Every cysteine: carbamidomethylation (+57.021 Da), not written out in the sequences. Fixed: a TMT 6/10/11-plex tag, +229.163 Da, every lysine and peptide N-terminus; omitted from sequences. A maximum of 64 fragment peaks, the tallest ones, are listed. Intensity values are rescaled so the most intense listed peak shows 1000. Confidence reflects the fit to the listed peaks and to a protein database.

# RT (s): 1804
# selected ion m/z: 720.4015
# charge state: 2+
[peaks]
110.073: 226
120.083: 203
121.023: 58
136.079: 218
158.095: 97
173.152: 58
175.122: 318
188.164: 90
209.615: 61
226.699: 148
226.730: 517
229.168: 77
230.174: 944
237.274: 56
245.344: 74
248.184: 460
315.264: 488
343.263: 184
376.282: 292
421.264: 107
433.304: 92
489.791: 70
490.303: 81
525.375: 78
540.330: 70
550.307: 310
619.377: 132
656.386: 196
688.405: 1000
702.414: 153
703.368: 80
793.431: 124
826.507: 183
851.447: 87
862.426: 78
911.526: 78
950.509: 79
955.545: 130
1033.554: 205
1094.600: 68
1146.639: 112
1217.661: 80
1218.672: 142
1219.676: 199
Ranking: {"IM[Oxidation]VVSDEVFR": "99%"}
Modifications: oxidation on M2; Calculated monoisotopic mass: 1438.7693 Da; Matched intensity: 53%; Cleavages seen: 6 of 9; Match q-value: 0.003; Order not fixed by the main ion series: V4-D6, V8-F9
Annotated peaks: imm F (120.083), y1-NH3 (158.095), y1 (175.122), intact tag (230.174), a1 (315.264), b1 (343.263), y3 (421.264), b2 (490.303), b3-CH4SO (525.375), y4 (550.307), parent-CH4SO 2+ (688.405), b6-CH4SO (826.507), y7 (851.447), y8 (950.509), b7-CH4SO (955.545), y9-CH4SO (1033.554)

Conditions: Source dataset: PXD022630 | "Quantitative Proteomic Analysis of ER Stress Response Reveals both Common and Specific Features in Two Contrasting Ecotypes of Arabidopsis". The sample comes from Arabidopsis thaliana. Sample conditions: material: whole seedlings. The proteins underwent trypsin digestion. The spectra come from Q Exactive, and fragmentation was by HCD.